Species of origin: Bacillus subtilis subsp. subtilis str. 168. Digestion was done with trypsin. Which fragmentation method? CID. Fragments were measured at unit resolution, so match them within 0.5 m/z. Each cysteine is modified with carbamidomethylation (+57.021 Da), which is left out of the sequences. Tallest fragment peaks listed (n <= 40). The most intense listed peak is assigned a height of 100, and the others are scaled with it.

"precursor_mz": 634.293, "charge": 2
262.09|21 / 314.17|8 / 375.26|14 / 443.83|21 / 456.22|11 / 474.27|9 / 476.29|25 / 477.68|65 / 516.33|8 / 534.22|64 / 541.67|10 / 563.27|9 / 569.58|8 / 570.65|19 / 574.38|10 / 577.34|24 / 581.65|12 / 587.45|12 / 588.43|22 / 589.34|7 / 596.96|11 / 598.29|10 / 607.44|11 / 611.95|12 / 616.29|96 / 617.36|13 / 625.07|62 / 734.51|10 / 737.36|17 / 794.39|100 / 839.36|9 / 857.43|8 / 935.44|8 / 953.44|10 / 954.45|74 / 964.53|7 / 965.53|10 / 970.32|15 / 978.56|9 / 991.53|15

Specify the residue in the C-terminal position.
Arginine, symbol R.

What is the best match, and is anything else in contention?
{"EAICGCTTLSR": "99%"}

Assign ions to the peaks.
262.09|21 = y(2)+ / 314.17|8 = b(3)+ / 375.26|14 = y(3)+ / 443.83|21 = n/a / 456.22|11 = b(4)-H2O+ / 474.27|9 = b(4)+ / 476.29|25 = y(4)+ / 477.68|65 = y(8)++ / 516.33|8 = n/a / 534.22|64 = y(9)++ / 541.67|10 = n/a / 563.27|9 = n/a / 569.58|8 = n/a / 570.65|19 = n/a / 574.38|10 = n/a / 577.34|24 = y(5)+ / 581.65|12 = n/a / 587.45|12 = n/a / 588.43|22 = n/a / 589.34|7 = n/a / 596.96|11 = n/a / 598.29|10 = n/a / 607.44|11 = n/a / 611.95|12 = n/a / 616.29|96 = n/a / 617.36|13 = n/a / 625.07|62 = precursor-H2O++ / 734.51|10 = n/a / 737.36|17 = y(6)+ / 794.39|100 = y(7)+ / 839.36|9 = n/a / 857.43|8 = n/a / 935.44|8 = n/a / 953.44|10 = n/a / 954.45|74 = y(8)+ / 964.53|7 = n/a / 965.53|10 = n/a / 970.32|15 = n/a / 978.56|9 = n/a / 991.53|15 = n/a

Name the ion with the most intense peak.
m/z 794.39: y(7)+, the last 7 residues (GCTTLSR), charge 1+.